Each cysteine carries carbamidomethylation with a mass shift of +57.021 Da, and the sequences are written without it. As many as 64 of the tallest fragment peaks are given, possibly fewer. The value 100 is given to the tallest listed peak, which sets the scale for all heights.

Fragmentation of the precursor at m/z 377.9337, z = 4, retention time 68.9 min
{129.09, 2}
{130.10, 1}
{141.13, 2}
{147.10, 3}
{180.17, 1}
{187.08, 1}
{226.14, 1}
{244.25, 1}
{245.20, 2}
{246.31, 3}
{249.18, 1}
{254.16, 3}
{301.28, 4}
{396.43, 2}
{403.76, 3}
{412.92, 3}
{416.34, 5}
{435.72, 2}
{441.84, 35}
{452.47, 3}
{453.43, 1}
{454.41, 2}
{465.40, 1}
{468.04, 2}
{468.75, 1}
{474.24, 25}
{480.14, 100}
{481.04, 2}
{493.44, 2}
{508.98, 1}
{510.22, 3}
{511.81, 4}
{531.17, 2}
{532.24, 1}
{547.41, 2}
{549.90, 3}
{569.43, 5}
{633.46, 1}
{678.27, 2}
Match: ADSHLGHLFDDGPK (0.99)
Formula: C66H97N19O22
Calculated mass: 1507.7056 Da
Precursor mass error: +0.1 ppm
Bond coverage: 7 of 13
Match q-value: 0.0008
Protein match: peptide-methionine (R)-S-oxide reductase (AZI86_04890, A0A150WPH9)
Location: 123-136
Precursor neutral mass: 1507.706 Da
Matched peaks: {"147.10": "y1+", "301.28": "y3+", "441.84": "y12+++", "474.24": "y13-H2O+++ or y13-NH3+++", "480.14": "y13+++", "493.44": "y9++", "531.17": "y5+", "549.90": "y10++"}

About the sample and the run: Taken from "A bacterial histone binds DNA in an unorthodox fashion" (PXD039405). Sample details: organism: Bdellovibrio bacteriovorus; material: cells; extract: sucrose gradient top fraction (soluble cytosolic proteins); method: LTQ Orbitrap Velos, CID, 120 min stepped gradient. The proteins had been digested by trypsin. Fragmented using CID. MS2 resolution: low (0.5 m/z tolerance).